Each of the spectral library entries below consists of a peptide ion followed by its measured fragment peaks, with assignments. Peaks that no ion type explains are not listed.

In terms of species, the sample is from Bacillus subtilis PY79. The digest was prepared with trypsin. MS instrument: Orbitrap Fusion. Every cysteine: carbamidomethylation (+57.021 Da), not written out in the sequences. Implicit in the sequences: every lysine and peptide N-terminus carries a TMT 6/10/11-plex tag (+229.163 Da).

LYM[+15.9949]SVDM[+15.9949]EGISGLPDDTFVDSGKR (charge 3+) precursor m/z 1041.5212
136.076 3 immonium Y
175.119 8 y1
230.171 42 intact tag
315.261 12 a1
328.115 8 int PDD
343.256 19 b1
478.325 17 a2
506.321 16 b2
589.358 7 b3-CH4SO
653.358 9 b3
659.408 11 y4-NH3
676.394 4 b4-CH4SO
676.436 100 y4
740.392 12 b4
774.441 6 y5-NH3
775.460 10 b5-CH4SO
791.464 29 y5
811.464 5 a5
839.461 13 b5
872.516 4 y6-H2O
890.492 23 b6-CH4SO
954.488 16 b6
1037.603 9 y7
1138.654 36 y8
1166.568 3 b8-CH4SO
1223.598 13 b9-CH4SO
1253.684 35 y9
1368.717 10 y10
1447.737 8 y11-H2O
1465.767 44 y11
1635.861 5 y13
Estimated confidence: 99%